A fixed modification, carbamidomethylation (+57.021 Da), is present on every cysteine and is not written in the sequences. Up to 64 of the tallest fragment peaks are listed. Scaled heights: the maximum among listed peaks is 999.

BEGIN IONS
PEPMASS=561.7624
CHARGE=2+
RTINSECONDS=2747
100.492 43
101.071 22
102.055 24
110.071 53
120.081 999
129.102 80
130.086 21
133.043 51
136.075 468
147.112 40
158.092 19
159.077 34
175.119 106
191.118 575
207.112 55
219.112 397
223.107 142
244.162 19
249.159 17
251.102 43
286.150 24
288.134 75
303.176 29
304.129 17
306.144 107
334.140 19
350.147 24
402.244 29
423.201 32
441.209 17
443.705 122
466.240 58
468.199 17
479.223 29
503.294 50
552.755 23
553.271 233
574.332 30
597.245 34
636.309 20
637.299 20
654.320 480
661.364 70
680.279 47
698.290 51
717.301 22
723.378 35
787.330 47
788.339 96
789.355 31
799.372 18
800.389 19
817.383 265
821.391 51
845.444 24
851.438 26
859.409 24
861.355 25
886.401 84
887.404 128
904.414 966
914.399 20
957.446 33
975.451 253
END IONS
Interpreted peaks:
y1: 175.119
y2: 303.176
y3: 466.240
y4: 553.271
y5: 654.320
y6: 817.383
y7: 904.414
y8: 975.451
b2: 219.112
b3: 306.144
y1-NH3: 158.092
y2-NH3: 286.150
y5-H2O: 636.309
y5-NH3: 637.299
y6-H2O: 799.372
y7-H2O: 886.401
y7-H2O²⁺: 443.705
y8-H2O: 957.446
y8-H2O²⁺: 479.223
b3-H2O: 288.134
a2: 191.118
precursor-H2O²⁺: 552.755
int AS: 159.077
int SY-CO: 223.107
int SY: 251.102
Q immonium: 101.071
F immonium: 120.081
Y immonium: 136.075
Assignment: FASYTSYQR
Confidence: 99%
Mods: none; Calculated monoisotopic mass: 1121.5142 Da; Mass error: -3.5 ppm; Explained intensity: 80%; Bonds covered: 8 of 8; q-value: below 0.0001; Stretches of unproven order: none

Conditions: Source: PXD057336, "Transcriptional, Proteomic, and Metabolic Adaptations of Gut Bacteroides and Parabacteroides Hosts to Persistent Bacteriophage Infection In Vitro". The sample was digested using trypsin. Fragment spectra were generated by HCD and measured on Orbitrap Exploris 480.